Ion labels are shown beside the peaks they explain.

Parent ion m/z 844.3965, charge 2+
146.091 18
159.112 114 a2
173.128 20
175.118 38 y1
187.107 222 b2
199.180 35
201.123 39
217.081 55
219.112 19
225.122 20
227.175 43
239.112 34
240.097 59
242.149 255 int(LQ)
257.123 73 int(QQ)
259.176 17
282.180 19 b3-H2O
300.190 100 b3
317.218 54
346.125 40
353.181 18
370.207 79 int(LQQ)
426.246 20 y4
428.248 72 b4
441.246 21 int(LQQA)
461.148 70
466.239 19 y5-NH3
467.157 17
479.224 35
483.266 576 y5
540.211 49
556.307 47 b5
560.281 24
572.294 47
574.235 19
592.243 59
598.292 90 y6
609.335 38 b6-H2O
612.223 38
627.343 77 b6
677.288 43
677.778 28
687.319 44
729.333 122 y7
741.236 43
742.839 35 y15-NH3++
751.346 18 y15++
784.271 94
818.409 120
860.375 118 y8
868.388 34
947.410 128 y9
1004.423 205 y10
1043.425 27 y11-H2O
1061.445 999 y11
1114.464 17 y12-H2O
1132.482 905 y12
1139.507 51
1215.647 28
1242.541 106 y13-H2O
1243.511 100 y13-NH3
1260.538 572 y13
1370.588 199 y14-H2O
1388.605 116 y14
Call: SVLQQAGGSMMDGPGPR
ID confidence: 0.99
Competing matches: n/a
Modifications: none
Chemical formula: C68H114N22O24S2
Theoretical neutral mass: 1686.7818 Da
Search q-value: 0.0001
Protein: Serine/arginine repetitive matrix protein 2 (SRRM2, Q9UQ35)
Taxon: Homo sapiens
Peptide ends: one end was not made by the enzyme
Order not fixed by the main ion series: S1-V2, P14-P16

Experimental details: Origin (species): Homo sapiens. Experimental condition: strain: HCT116; material: cells; treatment: doxorubicin and biotin; dose: doxorubicin 1 µM; biotin 50 µM; time: 24 h; medium: McCoy's 5A with dialyzed FBS; extract: streptavidin enrichment of biotinylated proteins. Protease: trypsin. The instrument was Q Exactive. Note that fragments of known charge are reported as if singly charged.